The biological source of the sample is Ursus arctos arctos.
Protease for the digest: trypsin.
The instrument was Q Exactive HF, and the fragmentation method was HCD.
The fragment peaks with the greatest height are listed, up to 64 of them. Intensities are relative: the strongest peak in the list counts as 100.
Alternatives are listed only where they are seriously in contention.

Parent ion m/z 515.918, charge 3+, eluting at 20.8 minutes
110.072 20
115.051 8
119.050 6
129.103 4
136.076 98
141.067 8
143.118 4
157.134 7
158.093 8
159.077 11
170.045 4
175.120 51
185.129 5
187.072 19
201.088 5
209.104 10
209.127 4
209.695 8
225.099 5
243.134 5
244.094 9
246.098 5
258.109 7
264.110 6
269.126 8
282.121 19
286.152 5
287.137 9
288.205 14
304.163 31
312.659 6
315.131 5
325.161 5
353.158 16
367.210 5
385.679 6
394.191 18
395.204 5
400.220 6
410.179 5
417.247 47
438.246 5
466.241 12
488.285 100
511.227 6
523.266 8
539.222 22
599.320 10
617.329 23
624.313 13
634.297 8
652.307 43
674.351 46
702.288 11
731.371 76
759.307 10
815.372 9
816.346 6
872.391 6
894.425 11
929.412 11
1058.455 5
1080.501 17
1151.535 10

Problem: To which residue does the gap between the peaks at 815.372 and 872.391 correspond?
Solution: Observed 57.019, residue mass 57.021, matched to glycine (G).

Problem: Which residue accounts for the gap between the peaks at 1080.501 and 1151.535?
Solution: Observed 71.034, residue mass 71.037, matched to alanine (A).

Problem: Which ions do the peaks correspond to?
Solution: 175.120 = y1+ +R | 304.163 = y2+ +E | 417.247 = y3+ +L | 209.127 = y3++ | 488.285 = y4+ +A | 617.329 = y5+ +E | 674.351 = y6+ +G | 731.371 = y7+ +G | 894.425 = y8+ +Y | 1080.501 = y10+ +GE | 1151.535 = y11+ +A | 395.204 = b4+ | 466.241 = b5+ +A | 523.266 = b6+ +G | 652.307 = b7+ +E | 815.372 = b8+ +Y | 872.391 = b9+ +G | 929.412 = b10+ +G | 1058.455 = b11+ +E | 158.093 = y1-NH3+ | 286.152 = y2-H2O+ | 287.137 = y2-NH3+ | 400.220 = y3-NH3+ | 599.320 = y5-H2O+ | 634.297 = b7-H2O+ | 143.118 = a2+ | 367.210 = a4+ | 438.246 = a5+ | 624.313 = a7+ | 115.051 = GG internal | 157.134 = AL-CO internal | 159.077 = GE-CO internal | 185.129 = AL internal | 187.072 = GE internal | 201.088 = EA internal | 209.104 = HA internal | 225.099 = SH internal | 243.134 = LE internal | 244.094 = GGE internal | 258.109 = AGE internal | 264.110 = GSH-H2O internal | 282.121 = GSH internal | 315.131 = GGEA internal | 353.158 = GSHA internal | 110.072 = imm H | 136.076 = imm Y

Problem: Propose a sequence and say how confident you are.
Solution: IGSHAGEYGGEALER
Confidence in the match: near certain

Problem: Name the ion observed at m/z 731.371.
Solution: Ion y7+ is the peak at m/z 731.371: the last 7 residues (GGEALER), charge 1+.

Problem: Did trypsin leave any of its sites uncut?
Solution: No missed cleavages.